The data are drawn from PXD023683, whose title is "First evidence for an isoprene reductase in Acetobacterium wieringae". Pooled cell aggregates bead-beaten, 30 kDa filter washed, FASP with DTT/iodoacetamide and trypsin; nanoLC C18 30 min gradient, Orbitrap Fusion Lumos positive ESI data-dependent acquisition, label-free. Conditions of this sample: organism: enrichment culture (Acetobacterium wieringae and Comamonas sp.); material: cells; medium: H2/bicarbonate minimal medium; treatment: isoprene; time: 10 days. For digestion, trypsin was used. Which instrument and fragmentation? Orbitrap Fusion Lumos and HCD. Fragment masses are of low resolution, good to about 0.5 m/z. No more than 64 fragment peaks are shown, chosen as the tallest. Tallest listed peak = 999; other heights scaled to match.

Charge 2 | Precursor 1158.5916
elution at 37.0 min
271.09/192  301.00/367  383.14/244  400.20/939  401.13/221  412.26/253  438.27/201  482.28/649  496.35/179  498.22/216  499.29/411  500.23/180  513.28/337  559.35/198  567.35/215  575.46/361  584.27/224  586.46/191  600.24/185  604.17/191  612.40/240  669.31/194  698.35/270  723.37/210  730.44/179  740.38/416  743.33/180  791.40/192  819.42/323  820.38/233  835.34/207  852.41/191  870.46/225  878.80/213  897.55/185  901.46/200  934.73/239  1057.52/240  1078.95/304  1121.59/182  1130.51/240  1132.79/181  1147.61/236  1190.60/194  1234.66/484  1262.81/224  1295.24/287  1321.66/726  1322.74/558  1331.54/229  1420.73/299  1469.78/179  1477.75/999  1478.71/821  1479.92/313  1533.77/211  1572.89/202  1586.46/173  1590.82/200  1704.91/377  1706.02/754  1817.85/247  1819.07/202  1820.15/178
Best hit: VNGEVIGGIGVSGGSVDEDMIIAK
Assignment confidence: 0.99
Could also be: n/a
Modifications: none
Monoisotopic mass: 2315.1679 Da
Intensity explained: 52%
Cleavages seen: 12 of 23
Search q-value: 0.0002
Measured neutral mass: 2315.169 Da
Order not fixed by the main ion series: V1-G3, G13-D17, E18-D19, M20-K24
Peak assignments:
271.09	b3
383.14	b4-NH3
400.20	b4
401.13	b4 isotope
482.28	b5-NH3
499.29	b5
500.23	b5 isotope
575.46	y5
584.27	a6
612.40	b6
669.31	b7
698.35	a8
730.44	y15-H2O^2
819.42	y7
1121.59	b13-H2O
1234.66	y12
1321.66	y13
1322.74	y13 isotope
1420.73	y14
1469.78	a17
1477.75	y15
1478.71	y15 isotope
1572.89	y16-H2O
1590.82	y16
1704.91	y18
1817.85	y19